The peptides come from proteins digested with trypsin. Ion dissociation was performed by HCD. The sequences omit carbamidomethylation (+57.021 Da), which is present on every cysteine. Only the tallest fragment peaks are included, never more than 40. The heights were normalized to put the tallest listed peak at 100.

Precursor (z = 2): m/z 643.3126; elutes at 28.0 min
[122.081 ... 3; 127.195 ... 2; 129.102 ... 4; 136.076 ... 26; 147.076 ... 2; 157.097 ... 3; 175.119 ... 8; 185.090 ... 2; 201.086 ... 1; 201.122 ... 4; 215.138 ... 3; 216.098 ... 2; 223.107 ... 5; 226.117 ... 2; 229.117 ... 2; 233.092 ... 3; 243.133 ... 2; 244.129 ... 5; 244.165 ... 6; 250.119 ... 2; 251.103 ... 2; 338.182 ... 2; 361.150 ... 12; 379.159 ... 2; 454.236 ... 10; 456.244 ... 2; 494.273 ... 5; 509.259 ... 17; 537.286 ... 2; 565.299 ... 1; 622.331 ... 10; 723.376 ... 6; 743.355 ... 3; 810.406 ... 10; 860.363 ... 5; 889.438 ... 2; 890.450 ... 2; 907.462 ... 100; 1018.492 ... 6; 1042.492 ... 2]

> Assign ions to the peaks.
y1 +R	175.119
y2 +Y	338.182
y4 +GV	494.273
y5 +A	565.299
y6 +G	622.331
y7 +T	723.376
y8 +S	810.406
y9 +P	907.462
y9 2+	454.236
b2 +YS	251.103
b3 +Q	379.159
y9-H2O	889.438
y9-NH3	890.450
y10-NH3	1018.492
y10-H2O 2+	509.259
b2-H2O	233.092
b3-H2O	361.150
a2	223.107
int GV-CO	129.102
int GV	157.097
int PS	185.090
int SQ	216.098
int QP	226.117
immonium Y	136.076

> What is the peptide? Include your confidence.
YSQPSTGAGVYR
Reliability: almost certain

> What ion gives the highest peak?
Ion y9 is the peak at m/z 907.462: the last 9 residues (PSTGAGVYR), charge 1+.

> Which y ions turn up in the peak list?
y1, y2, y4, y5, y6, y7, y8 and y9.